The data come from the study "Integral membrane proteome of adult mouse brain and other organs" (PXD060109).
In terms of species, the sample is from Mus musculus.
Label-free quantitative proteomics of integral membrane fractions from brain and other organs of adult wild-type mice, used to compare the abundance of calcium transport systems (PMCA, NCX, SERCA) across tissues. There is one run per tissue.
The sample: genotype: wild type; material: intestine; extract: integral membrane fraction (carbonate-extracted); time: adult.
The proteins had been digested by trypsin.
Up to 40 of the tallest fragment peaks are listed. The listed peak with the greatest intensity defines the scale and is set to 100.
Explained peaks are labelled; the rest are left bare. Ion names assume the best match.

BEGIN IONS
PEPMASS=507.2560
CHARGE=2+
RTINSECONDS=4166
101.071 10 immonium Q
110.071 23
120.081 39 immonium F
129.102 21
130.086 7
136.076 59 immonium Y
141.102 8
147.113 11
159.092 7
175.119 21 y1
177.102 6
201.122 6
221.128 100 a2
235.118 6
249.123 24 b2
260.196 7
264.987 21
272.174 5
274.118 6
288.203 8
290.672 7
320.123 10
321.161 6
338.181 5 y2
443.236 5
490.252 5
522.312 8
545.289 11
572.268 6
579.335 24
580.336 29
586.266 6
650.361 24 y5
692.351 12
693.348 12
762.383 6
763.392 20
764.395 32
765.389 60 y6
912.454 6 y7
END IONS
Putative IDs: {"TFDAQLYR": 0.99}
Modified residues: none
Elemental formula: C46H68N12O14
Precursor mass error: -0.3 ppm
Intensity explained: 51%
Bond coverage: 5 of 7
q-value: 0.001
Observed mass: 1012.497 Da